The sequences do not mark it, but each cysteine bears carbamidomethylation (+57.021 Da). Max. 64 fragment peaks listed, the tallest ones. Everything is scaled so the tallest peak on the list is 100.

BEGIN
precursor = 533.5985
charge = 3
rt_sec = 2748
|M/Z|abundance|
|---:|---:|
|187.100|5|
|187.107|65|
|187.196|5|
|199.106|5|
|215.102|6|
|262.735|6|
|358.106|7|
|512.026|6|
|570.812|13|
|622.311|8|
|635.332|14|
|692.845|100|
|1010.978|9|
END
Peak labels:
- 570.812: y8++
- 635.332: y9++
- 692.845: y10++
- 215.102: b2+
- 187.107: a2+
Proposed sequence: DVDEYERKEFLR (confidence 0.90)
Modifications: none | Elemental formula: C70H107N19O24 | Share of listed intensity explained: 79% | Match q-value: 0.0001 | Organism: Chaetomium thermophilum

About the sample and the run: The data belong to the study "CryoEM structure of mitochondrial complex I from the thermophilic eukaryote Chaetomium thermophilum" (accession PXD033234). Derived from Thermochaetoides thermophila. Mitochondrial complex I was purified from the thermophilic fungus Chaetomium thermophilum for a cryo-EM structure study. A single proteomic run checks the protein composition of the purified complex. For digestion, trypsin was used. Fragmentation was carried out by HCD, with Orbitrap Fusion Lumos as the instrument.